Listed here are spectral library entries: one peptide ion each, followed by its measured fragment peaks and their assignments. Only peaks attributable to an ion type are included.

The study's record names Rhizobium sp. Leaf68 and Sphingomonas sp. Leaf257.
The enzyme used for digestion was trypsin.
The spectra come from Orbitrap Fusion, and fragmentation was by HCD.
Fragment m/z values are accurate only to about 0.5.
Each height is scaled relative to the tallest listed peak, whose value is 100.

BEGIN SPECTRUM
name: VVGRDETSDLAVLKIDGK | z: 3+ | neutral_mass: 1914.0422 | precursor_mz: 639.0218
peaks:
129.1; 44.2 y1-H2O
147.1; 6.5 y1
171.1; 32.6 a2
186.2; 10.1 y2-H2O
199.1; 17.2 b2
204.1; 77.6 y2
319.2; 17.2 y3
337.3; 12.1 y6^2+
386.9; 21.4 y7^2+ or y11^3+
422.4; 23.7 y8^2+
432.3; 30.7 y4
479.0; 24.0 y9^2+
480.3; 73.0 b9^2+
542.4; 8.1 y5-H2O
560.3; 49.2 y5
561.4; 13.2 y5 M+1
563.5; 8.9 b11-H2O^2+
572.4; 32.4 b11^2+
633.2; 11.1 precursor-H2O^3+
655.5; 9.9 y6-H2O
656.4; 13.7 b6
673.5; 74.3 y6
674.4; 20.5 y6 M+1
754.4; 8.4 y7-H2O
757.4; 8.3 b7
772.5; 49.9 y7
773.5; 21.4 y7 M+1
790.1; 9.2 b15-H2O^2+
799.2; 12.0 b15^2+
843.6; 44.2 y8
844.6; 26.2 y8 M+1
856.8; 91.7 b16^2+
859.2; 25.4 y16^2+
908.8; 12.2 y17^2+
956.7; 7.1 y9
959.4; 100.0 b9
960.4; 37.7 b9 M+1
1072.6; 16.1 b10
1073.6; 7.4 b10 M+1
1143.6; 13.6 b11
END SPECTRUM
Confidence: confident

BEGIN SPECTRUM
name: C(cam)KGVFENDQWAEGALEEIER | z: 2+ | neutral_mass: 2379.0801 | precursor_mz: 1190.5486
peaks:
120.0; 34.0 imm F
175.2; 56.4 y1
271.1; 39.4 b2-H2O
289.1; 100.0 b2
346.1; 58.3 b3
445.2; 82.6 b4
675.4; 47.6 y5
721.4; 33.6 b6
788.4; 46.4 y6
835.4; 46.5 b7
916.5; 45.6 y8
950.4; 89.9 b8
1045.6; 40.2 y9
1078.4; 32.2 b9
1116.6; 31.9 y10
END SPECTRUM
Confidence: confident

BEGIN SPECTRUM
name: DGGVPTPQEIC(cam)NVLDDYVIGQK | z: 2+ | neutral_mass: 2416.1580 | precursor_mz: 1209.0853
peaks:
136.0; 17.3 imm Y
147.1; 22.1 y1
173.0; 18.8 b2
230.1; 50.7 b3
258.2; 12.7 y2-NH3
301.2; 33.8 a4
329.2; 39.2 b4
332.2; 47.8 y3
445.3; 47.6 y4
509.2; 13.8 b6-H2O
544.4; 26.4 y5
707.5; 16.7 y6
822.6; 18.8 y7
823.7; 11.7 y7 M+1
937.6; 59.8 y8
945.9; 71.3 y16^2+
1045.5; 100.0 y18^2+
1050.5; 25.2 y9
END SPECTRUM
Confidence: confident

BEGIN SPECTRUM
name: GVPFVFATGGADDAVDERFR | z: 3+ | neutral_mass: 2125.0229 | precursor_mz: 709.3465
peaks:
120.1; 8.3 imm F
129.1; 11.7 a2
446.8; 9.9 y7^2+
472.3; 5.8 a5
504.3; 13.3 y8^2+
590.4; 6.1 y4-NH3
607.2; 17.5 y4
625.7; 11.9 y11^2+
654.5; 26.2 y12^2+
657.3; 14.4 y18^3+
695.9; 4.9 y13-H2O^2+
705.0; 39.9 y13^2+
740.5; 47.8 y14^2+
814.1; 100.0 y15^2+
863.6; 72.6 y16^2+
874.5; 14.8 y7-H2O
892.4; 7.8 y7
937.1; 25.3 y17^2+
985.8; 11.4 y18^2+
END SPECTRUM
Confidence: confident

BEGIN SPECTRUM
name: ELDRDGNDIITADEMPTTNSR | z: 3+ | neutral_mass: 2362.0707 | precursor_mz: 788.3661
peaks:
215.1; 5.8 a2
338.3; 20.9 y6^2+
376.2; 7.3 y3
403.7; 7.2 y7^2+
449.4; 8.8 b8-H2O^2+
458.2; 6.0 b8^2+
477.3; 7.3 y4
514.7; 9.2 b9^2+
571.4; 4.4 b10^2+
578.4; 11.2 y5
613.0; 16.9 b11-H2O^2+
621.9; 7.5 b11^2+
657.2; 9.3 b12^2+
675.3; 100.0 y6
676.3; 26.8 y6 M+1
806.4; 18.0 y7
807.3; 7.7 y7 M+1
897.4; 7.3 b8-H2O
915.5; 22.4 b8
916.5; 10.1 b8 M+1
935.4; 9.5 y8
1028.4; 19.1 b9
1029.5; 5.7 b9 M+1
1050.4; 7.4 y9
1141.5; 6.6 b10
END SPECTRUM
Confidence: confident

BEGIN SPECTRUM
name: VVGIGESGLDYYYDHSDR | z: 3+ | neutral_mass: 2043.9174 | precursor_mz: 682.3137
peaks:
136.1; 13.7 imm Y
171.2; 100.0 a2
175.1; 17.2 y1
199.1; 33.5 b2
256.2; 39.5 b3
341.2; 16.1 a4
377.2; 9.1 y3
514.2; 30.1 y4
617.3; 14.7 y9^2+
629.3; 13.9 y5
702.2; 8.9 y11^2+
746.0; 30.6 y12^2+
792.4; 24.3 y6
793.4; 8.6 y6 M+1
830.0; 9.4 y14-H2O^2+
839.0; 60.6 y14^2+
924.1; 25.2 y16^2+
955.4; 20.3 y7
956.4; 8.2 y7 M+1
1118.5; 11.9 y8
END SPECTRUM
Confidence: confident